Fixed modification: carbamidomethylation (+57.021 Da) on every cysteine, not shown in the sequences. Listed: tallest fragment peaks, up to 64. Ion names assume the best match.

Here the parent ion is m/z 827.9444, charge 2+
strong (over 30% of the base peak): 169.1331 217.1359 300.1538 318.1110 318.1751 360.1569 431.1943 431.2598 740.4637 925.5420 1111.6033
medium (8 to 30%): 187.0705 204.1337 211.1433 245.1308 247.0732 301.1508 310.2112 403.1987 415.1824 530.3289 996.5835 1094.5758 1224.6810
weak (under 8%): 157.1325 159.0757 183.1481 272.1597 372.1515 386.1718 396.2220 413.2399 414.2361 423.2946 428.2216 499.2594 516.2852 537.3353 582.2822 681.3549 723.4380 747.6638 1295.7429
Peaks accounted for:
159.0757	int DA-CO
183.1481	int PL-CO
187.0705	int DA
204.1337	y2
211.1433	int PL
217.1359	a2
245.1308	b2
247.0732	int MD
300.1538	int DAI
301.1508	y3-NH3
310.2112	int PLV
318.1110	int MDA
318.1751	y3
360.1569	b3
372.1515	int DAGQ
396.2220	int GQPL
403.1987	a4
414.2361	y4-NH3
415.1824	int DAID
423.2946	int PLVL
431.1943	b4
431.2598	y4
530.3289	y5
537.3353	int PLVLN
723.4380	y7-NH3
740.4637	y7
925.5420	y9
996.5835	y10
1094.5758	y11-NH3
1111.6033	y11
1224.6810	y12
Leading candidate: LMDAIDAGQPLVLNGK [almost certain]
Modified residues: none; Calculated mass: 1653.8760 Da; Error: -1.1 ppm; Matched intensity: 89%; Bonds covered: 11 of 15; Precursor neutral mass: 1653.874 Da

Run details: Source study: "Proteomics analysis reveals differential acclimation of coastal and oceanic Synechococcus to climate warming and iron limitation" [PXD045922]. Proteins were subjected to digestion with trypsin. Which instrument? Q Exactive.